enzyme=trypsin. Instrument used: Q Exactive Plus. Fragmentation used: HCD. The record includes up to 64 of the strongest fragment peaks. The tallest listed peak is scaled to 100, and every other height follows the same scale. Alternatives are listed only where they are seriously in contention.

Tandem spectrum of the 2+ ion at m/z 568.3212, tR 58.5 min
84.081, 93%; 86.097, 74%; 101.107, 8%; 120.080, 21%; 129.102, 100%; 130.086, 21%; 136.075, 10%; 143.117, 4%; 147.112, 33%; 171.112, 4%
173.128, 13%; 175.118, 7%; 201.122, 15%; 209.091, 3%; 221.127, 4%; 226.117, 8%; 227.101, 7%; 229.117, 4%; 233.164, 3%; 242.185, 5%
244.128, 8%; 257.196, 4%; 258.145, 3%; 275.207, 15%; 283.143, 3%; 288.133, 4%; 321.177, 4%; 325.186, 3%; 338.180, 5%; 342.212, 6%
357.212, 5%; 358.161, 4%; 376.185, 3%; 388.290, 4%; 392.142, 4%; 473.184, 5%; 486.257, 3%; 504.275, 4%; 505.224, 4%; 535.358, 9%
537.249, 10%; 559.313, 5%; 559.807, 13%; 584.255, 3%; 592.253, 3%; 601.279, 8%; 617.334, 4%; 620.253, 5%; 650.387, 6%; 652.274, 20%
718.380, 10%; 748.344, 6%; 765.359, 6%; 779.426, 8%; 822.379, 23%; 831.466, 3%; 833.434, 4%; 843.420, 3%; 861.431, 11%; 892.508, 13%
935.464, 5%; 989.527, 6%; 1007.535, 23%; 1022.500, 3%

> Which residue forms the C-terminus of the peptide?
Residue: lysine (K).

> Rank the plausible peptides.
KDLQ(+0.98)N(+0.98)FLKK
Probability: 0.99

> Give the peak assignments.
  84.08 K-NH3 immonium
  86.10 L/I immonium
  101.11 a1
  120.08 F immonium
  129.10 y1-H2O
  130.09 y1-NH3
  147.11 y1
  201.12 internal DL-CO
  226.12 b2-H2O
  227.10 b2-NH3
  229.12 internal DL
  242.19 internal LK
  244.13 b2
  257.20 y2-H2O
  275.21 y2
  357.21 b3
  358.16 internal DLQ(+0.98)
  376.19 internal N(+0.98)FL
  388.29 y3
  392.14 internal Q(+0.98)N(+0.98)F
  473.18 internal DLQ(+0.98)N(+0.98)
  486.26 b4
  504.28 y8(2+)
  505.22 internal LQ(+0.98)N(+0.98)F
  535.36 y4
  559.31 precursor-H2O(2+)
  559.81 precursor-NH3(2+)
  584.26 b5-NH3
  601.28 b5
  650.39 y5
  748.34 b6
  779.43 y6
  833.43 a7
  843.42 b7-H2O
  861.43 b7
  892.51 y7
  989.53 b8
  1007.54 y8

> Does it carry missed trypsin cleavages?
It contains 2, located after K1 and K8.

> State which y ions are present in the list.
y1, y2, y3, y4, y5, y6, y7 and y8.

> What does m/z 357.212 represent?
The signal at m/z 357.212 corresponds to b3, namely the first 3 residues (KDL), charge 1+.